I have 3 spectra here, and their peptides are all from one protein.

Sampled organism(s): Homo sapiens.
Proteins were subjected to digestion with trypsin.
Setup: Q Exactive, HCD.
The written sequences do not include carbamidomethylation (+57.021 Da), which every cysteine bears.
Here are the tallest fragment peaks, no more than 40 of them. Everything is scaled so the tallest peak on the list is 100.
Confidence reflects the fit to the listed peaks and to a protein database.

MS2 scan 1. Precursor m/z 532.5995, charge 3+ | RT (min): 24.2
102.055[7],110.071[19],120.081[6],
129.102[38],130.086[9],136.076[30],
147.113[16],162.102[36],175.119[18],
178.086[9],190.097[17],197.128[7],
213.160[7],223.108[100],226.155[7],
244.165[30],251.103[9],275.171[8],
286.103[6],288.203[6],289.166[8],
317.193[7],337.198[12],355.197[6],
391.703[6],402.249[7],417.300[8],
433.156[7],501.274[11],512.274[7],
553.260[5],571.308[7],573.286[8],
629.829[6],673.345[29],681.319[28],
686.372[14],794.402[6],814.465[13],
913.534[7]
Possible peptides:
1. SYSSEEVKLAEEPK	very strong
Interpreted peaks: 102.055 -> Imm-E, 129.102 -> y1-H2O, 130.086 -> y1-NH3, 136.076 -> Imm-Y, 147.113 -> y1, 223.108 -> a2, 226.155 -> y2-H2O, 244.165 -> y2, 251.103 -> b2, 355.197 -> y3-H2O, 433.156 -> internal SSEE, 573.286 -> y5, 629.829 -> y11++, 673.345 -> y12++, 686.372 -> y6, 814.465 -> y7, 913.534 -> y8

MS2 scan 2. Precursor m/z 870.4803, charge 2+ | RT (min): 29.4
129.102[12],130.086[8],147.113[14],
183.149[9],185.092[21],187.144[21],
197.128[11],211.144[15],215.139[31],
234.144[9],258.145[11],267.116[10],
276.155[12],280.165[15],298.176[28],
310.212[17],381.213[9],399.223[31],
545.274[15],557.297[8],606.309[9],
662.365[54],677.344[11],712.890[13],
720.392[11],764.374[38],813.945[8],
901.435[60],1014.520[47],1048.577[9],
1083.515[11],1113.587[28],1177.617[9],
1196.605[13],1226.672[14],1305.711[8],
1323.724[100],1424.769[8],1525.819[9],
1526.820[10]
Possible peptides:
1. ITTTPIVLHSASSGVEK	very strong
Interpreted peaks: 129.102 -> y1-H2O, 130.086 -> y1-NH3, 147.113 -> y1, 183.149 -> internal PI-CO, 187.144 -> a2, 197.128 -> b2-H2O, 211.144 -> internal PI, 215.139 -> b2, 258.145 -> y2-H2O, 276.155 -> y2, 298.176 -> b3-H2O, 310.212 -> internal PIV, 399.223 -> b4-H2O, 557.297 -> y11++, 606.309 -> y6, 662.365 -> y13++, 677.344 -> y7, 712.890 -> y14++, 764.374 -> y8, 901.435 -> y9, 1014.520 -> y10, 1113.587 -> y11, 1226.672 -> y12, 1305.711 -> y13-H2O, 1323.724 -> y13, 1424.769 -> y14, 1525.819 -> y15, 1526.820 -> y15 13C

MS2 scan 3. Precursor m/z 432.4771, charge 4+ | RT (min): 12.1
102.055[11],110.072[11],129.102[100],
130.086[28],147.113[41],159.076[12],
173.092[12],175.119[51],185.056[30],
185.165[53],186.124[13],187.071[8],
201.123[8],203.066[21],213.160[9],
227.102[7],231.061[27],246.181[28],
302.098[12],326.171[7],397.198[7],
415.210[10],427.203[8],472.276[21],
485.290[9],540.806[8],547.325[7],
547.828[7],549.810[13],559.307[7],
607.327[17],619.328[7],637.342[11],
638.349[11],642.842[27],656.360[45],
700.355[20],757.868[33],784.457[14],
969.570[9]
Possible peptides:
1. VIDDADEGKKPSPEVK	very strong
Interpreted peaks: 102.055 -> Imm-E, 129.102 -> y1-H2O, 130.086 -> y1-NH3, 147.113 -> y1, 159.076 -> internal DA-CO, 185.165 -> a2, 186.124 -> internal GK, 187.071 -> internal DA, 203.066 -> internal DD-CO, 213.160 -> b2, 227.102 -> internal PE, 231.061 -> internal DD, 246.181 -> y2, 302.098 -> internal DDA, 326.171 -> internal PEV, 472.276 -> y4, 485.290 -> y9++, 540.806 -> y10-H2O++, 549.810 -> y10++, 559.307 -> y5, 607.327 -> y11++, 638.349 -> y6-H2O, 642.842 -> y12++, 656.360 -> y6, 700.355 -> y13++, 757.868 -> y14++, 784.457 -> y7, 969.570 -> y9

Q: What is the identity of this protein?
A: Cardiomyopathy-associated protein 5 (CMYA5, Q8N3K9).